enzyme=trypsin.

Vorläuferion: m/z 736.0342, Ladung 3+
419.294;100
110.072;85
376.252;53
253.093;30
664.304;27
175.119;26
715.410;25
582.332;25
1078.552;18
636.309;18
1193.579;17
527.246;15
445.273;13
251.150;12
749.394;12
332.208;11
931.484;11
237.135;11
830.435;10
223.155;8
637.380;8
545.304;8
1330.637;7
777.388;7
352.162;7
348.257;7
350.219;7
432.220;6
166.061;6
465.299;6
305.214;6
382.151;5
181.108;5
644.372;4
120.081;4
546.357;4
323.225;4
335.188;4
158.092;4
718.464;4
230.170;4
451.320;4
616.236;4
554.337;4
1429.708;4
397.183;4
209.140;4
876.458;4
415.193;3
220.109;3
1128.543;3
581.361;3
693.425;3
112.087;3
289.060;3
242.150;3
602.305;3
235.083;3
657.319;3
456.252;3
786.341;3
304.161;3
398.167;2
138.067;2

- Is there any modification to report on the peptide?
  Yes, it carries a TMTpro tag on the N-terminus and trioxidation on C2.

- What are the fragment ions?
  175.119 y1; 304.161 y2; 432.220 y3; 545.304 y4; 644.372 y5; 715.410 y6; 830.435 y7; 931.484 y8; 1078.552 y9; 1193.579 y10; 1330.637 y11; 1429.708 y12; 376.252 b1; 527.246 b2; 664.304 b3; 777.388 b4; 876.458 b5; 1128.543 b7; 158.092 y1-NH3; 415.193 y3-NH3; 348.257 a1; 636.309 a3; 749.394 a4; 209.140 internal-VH-CO; 223.155 internal-HL-CO; 237.135 internal-VH; 242.150 internal-IQ; 251.150 internal-HL; 253.093 internal-HD; 289.060 internal-C[Trioxidation]H; 350.219 internal-HLV; 352.162 internal-VHD; 110.072 H immonium; 112.087 R-NH3 immonium; 120.081 F immonium; 305.214 intact tag

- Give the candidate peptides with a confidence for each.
  - [TMTpro]-AC[Trioxidation]HLVHDFTDAVIQER (confidence 0.90)

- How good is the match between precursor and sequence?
  Error -0.1 ppm vs. calculated m/z 736.0342.

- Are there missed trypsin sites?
  No, none.